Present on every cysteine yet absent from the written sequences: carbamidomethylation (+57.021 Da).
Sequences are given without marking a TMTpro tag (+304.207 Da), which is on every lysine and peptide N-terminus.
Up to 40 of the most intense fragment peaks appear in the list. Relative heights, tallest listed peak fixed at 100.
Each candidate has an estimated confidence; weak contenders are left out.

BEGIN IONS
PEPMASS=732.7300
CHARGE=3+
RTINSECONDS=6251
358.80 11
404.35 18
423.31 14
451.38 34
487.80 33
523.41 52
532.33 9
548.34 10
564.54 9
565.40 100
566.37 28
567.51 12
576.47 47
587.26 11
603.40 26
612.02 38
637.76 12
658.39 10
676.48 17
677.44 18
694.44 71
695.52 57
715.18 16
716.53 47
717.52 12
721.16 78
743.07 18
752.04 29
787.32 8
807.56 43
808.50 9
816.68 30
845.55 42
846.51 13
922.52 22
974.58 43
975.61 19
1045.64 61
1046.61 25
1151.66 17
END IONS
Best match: VQALEEANN(deam)DLENK
Confidence in the match: 55%
Other candidates: VQALEEAN(deam)NDLENK (confidence 45%)
Positional isomers that this scan does not fully resolve.
Protein: Keratin, type I cytoskeletal 9 (KRT9, P35527) | Location: 171-184 | Protein's organism: Homo sapiens | Measured neutral mass: 2195.168 Da
Peak labels for the first candidate: b4²⁺ at 358.80; b1 at 404.35; b5²⁺ at 423.31; y1 at 451.38; b7²⁺ at 523.41; b2 at 532.33; y2-NH3 at 548.34; y2 at 565.40; y2 13C at 566.37; y7²⁺ at 576.47; b3 at 603.40; y8²⁺ at 612.02; b9²⁺ at 637.76; y9²⁺ or y3-H2O at 676.48; y3-NH3 at 677.44; y3 at 694.44; b4 at 716.53; b4 13C at 717.52; b11-H2O²⁺ at 743.07; b11²⁺ at 752.04; y4 at 807.56; y4 13C at 808.50; b12²⁺ at 816.68; b5 at 845.55; b5 13C at 846.51; y5 at 922.52; b6 at 974.58; b6 13C at 975.61; b7 at 1045.64; b7 13C at 1046.61; y7 at 1151.66

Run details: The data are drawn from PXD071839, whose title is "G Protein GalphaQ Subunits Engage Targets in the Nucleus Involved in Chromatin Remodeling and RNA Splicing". Material from Homo sapiens was analysed. Sample details: strain: HEK293A; material: cells; extract: streptavidin pulldown of biotinylated proteins; multiplexed conditions: Galphaq(Q209L)-TurboID, Galphaq(wild type)-TurboID, TurboID-CaaX control. Protease used: trypsin. Peptides were fragmented with CID and the spectra were recorded on Orbitrap Fusion. The fragment scans are low resolution (about ±0.5 m/z).